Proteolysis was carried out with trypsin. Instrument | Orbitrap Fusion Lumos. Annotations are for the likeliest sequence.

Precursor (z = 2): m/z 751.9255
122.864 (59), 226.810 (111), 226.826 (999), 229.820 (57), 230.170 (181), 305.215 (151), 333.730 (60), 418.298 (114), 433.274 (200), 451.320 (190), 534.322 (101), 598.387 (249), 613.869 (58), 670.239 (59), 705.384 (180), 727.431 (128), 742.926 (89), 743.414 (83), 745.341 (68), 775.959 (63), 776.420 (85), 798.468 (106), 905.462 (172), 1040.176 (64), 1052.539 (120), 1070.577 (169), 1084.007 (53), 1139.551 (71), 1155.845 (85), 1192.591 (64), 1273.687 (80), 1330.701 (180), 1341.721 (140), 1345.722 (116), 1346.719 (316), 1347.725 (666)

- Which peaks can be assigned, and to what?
  451.320 = y1+, 598.387 = y2+, 727.431 = y3+, 798.468 = y4+, 1070.577 = y7+, 433.274 = b1+, 534.322 = b2+, 705.384 = b4+, 776.420 = b5+, 905.462 = b6+, 1052.539 = b7+, 742.926 = precursor-H2O++, 743.414 = precursor-NH3++, 305.215 = intact tag

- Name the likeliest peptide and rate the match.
  [TMTpro]-QTGNAEFK[TMTpro]
Match probability: 0.99

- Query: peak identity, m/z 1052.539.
  The ion observed at m/z 1052.539 is b7+. It represents the first 7 residues (QTGNAEF), charge 1+.

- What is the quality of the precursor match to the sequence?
  The m/z should be 751.9266 in theory, so the error is -1.4 ppm.

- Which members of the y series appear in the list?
  y1, y2, y3, y4 and y7.

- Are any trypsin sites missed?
  The peptide contains none.